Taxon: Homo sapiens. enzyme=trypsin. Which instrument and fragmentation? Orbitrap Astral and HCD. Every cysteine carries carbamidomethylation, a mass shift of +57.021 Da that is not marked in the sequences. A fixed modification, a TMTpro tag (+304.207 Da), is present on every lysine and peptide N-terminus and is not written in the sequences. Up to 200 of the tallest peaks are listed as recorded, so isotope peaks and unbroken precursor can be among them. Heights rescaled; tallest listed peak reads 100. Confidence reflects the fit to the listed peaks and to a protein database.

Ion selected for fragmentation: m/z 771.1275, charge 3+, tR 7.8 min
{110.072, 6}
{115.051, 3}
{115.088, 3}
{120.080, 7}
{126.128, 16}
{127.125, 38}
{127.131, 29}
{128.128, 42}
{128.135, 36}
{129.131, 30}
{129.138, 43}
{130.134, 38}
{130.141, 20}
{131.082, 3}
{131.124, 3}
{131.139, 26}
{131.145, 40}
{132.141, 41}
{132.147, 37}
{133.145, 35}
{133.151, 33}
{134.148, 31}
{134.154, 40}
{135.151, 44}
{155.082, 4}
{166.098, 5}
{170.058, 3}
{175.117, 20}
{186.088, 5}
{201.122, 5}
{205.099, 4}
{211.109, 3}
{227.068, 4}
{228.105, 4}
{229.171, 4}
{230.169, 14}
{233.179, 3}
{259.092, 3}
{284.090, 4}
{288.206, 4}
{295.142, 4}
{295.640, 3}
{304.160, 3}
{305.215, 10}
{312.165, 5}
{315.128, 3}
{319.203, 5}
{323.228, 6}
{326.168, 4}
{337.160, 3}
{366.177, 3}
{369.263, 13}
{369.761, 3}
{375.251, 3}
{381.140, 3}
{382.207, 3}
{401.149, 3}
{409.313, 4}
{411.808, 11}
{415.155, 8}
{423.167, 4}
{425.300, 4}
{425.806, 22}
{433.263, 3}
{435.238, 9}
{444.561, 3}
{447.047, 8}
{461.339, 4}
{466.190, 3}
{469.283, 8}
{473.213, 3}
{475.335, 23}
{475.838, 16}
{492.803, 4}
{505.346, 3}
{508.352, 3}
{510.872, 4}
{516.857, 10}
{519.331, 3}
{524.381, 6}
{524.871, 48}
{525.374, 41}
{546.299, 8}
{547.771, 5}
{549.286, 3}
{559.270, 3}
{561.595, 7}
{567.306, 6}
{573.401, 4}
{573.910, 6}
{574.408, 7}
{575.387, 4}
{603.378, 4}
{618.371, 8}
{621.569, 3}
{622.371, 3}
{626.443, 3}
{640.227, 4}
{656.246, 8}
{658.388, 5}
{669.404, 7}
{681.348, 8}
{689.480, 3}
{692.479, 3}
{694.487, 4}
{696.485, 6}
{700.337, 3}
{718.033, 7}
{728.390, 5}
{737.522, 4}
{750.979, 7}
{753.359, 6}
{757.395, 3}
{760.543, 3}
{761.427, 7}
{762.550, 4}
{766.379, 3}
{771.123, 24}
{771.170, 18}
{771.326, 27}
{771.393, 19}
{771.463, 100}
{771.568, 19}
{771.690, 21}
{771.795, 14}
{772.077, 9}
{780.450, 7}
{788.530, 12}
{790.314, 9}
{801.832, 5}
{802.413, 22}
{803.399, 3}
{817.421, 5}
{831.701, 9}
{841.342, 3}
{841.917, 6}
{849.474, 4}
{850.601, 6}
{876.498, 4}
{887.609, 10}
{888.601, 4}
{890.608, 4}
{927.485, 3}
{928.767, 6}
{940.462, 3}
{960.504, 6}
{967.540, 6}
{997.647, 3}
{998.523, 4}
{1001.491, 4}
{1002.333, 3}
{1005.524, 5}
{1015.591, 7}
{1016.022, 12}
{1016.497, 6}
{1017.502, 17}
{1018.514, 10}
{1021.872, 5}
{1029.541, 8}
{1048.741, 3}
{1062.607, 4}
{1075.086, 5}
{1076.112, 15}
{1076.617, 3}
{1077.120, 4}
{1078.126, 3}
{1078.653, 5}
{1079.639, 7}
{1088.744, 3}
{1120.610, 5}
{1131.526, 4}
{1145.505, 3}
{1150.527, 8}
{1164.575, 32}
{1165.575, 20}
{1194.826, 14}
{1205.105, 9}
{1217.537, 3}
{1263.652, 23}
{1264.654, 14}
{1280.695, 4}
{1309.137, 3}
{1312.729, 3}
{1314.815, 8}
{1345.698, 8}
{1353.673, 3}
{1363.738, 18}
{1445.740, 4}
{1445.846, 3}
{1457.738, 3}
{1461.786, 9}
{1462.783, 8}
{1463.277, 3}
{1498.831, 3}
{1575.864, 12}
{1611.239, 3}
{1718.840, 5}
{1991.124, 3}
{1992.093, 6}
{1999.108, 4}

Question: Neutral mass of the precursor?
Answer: Taking the proton mass 1.00728 off the m/z and then multiplying by 3 gives 2310.361 Da.

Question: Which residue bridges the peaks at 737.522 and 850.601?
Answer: The step is 113.079; leucine or isoleucine (L/I) has residue mass 113.084 and matches it.

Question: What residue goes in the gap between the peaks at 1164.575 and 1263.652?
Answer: Difference 99.077, in line with valine (V) (residue mass 99.068).

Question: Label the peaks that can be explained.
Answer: F immonium 120.08, reporter 126.13, reporter 127.13, reporter 127.13, reporter 128.13, reporter 128.14, reporter 129.13, reporter 129.14, reporter 130.13, reporter 130.14, reporter 131.14, reporter 131.15, reporter 132.14, reporter 132.15, reporter 133.15, reporter 133.15, reporter 134.15, reporter 134.15, reporter 135.15, y1 175.12, tag ion 305.22, b1++ 369.26, b1++ iso1 369.76, b2++ 425.81, b3++ 475.34, b3++ iso1 475.84, b4++ 524.87, b4++ iso1 525.37, y6 546.30, b5++ 574.41, b1 737.52, y9 802.41, b2 850.60, y11 960.50, y12 1017.50, y12 iso1 1018.51, b4 1048.74, y13 1164.58, y13 iso1 1165.58, y14 1263.65, y14 iso1 1264.65, y15-NH3 1345.70, y16 1461.79, y16 iso1 1462.78

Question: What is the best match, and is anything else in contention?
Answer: KLVVVFGGTGAQGGSVAR
Match confidence: 99%